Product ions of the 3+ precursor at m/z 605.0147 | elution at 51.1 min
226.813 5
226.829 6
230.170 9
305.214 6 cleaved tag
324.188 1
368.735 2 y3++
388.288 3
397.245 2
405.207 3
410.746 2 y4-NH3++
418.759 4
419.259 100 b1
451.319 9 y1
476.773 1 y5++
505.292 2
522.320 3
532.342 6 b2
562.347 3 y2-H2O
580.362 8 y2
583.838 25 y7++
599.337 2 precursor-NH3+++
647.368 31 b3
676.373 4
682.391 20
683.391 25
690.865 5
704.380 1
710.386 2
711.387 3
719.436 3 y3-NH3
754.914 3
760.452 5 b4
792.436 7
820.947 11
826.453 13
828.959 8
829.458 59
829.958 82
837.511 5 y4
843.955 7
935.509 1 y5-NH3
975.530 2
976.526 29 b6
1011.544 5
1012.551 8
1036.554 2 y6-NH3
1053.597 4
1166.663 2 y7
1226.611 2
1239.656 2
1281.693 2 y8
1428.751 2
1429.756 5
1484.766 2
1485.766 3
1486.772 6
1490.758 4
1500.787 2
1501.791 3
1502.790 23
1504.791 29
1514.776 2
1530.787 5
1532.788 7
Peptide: [TMTpro]-NLDITDTREK[TMTpro]
P(correct): 0.99
Chemical formula: C65[13C]14H135N17[15N]4O26; Backbone bonds with an ion: 9 of 9; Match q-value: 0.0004; Observed mass: 1812.022 Da; Order taken from the database: none

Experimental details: Digestion: trypsin. Recorded on Orbitrap Fusion Lumos.